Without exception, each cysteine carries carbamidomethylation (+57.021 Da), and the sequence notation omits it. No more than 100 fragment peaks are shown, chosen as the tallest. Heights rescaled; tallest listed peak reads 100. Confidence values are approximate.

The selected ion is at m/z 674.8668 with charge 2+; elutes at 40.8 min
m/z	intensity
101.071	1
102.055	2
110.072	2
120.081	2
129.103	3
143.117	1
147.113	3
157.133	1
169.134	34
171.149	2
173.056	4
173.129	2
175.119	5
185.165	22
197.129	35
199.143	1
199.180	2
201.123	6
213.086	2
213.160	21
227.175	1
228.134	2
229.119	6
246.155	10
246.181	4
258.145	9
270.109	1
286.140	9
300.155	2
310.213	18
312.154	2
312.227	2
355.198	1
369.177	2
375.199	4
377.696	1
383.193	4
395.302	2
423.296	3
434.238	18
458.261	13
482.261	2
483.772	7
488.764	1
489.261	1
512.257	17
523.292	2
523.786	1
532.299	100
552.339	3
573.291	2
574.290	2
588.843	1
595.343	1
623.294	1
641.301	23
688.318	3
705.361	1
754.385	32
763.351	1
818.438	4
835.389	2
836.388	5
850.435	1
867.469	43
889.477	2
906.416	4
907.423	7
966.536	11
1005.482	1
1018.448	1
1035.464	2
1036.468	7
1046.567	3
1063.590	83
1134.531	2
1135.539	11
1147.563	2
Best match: DGIPVLLEHEAR (confident, 99%)
PTMs: none
Molecular formula: C59H97N17O19
Theoretical neutral mass: 1347.7147 Da
Precursor error: +3.2 ppm
Bonds covered: 10 of 11
Order not shown by the fragments: D1-G2
Interpreted peaks:
175.119: y1
246.155: y2
375.199: y3
512.257: y4
641.301: y5
754.385: y6
377.696: y6++
867.469: y7
434.238: y7++
966.536: y8
483.772: y8++
1063.590: y9
532.299: y9++
588.843: y10++
173.056: b2
286.140: b3
383.193: b4
482.261: b5
595.343: b6
623.294: y5-H2O
850.435: y7-NH3
1046.567: y9-NH3
523.292: y9-H2O++
523.786: y9-NH3++
258.145: a3
355.198: a4
169.134: PV-CO internal
185.165: VL-CO internal
197.129: PV internal
199.180: LL-CO internal
213.160: VL internal
227.175: LL internal
310.213: IPV internal
423.296: IPVL internal
552.339: PVLLE internal
102.055: imm(E)
110.072: imm(H)

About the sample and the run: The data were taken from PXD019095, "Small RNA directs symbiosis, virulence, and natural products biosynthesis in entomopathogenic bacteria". Sample origin: Photorhabdus laumondii. Peptides were produced with trypsin as the protease. Instrument | Q Exactive.